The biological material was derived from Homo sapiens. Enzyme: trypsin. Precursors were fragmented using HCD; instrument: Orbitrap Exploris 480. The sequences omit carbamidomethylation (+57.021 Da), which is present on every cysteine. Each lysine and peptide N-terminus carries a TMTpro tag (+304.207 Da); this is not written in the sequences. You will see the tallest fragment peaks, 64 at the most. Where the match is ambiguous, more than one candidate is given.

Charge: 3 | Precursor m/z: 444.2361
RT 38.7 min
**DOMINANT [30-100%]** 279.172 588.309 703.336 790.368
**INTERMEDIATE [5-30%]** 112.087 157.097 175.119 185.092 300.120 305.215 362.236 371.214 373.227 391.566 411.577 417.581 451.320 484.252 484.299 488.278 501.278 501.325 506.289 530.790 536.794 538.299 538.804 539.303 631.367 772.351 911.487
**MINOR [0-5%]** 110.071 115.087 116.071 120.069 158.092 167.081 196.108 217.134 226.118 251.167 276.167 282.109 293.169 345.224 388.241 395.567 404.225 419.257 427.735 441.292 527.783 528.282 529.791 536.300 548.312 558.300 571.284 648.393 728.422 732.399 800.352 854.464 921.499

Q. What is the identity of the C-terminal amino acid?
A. Arginine [R].

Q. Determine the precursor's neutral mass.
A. Neutral mass: 1329.686 Da; formula: (m/z − 1.00728) × 3.

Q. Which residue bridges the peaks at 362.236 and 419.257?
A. The spacing comes out at 57.021. That corresponds to glycine (G), residue mass 57.021.

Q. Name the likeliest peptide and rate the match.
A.
1) GGS[+79.9663]PFLGRR	99%

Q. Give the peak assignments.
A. {"imm R-17": 112.087, "y1-17": 158.092, "y1": 175.119, "y4^2+": 251.167, "whole tag": 305.215, "b1": 362.236, "y3-17": 371.214, "y6^2+": 373.227, "y3": 388.241, "precursor-98^3+": 411.577, "b2": 419.257, "y4-17": 484.299, "b3-98": 488.278, "y4": 501.325, "y5-17": 631.367, "y5": 648.393, "y6-17": 728.422, "b5-98": 732.399}

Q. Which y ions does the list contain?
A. y1, y3, y4, y5 and y6.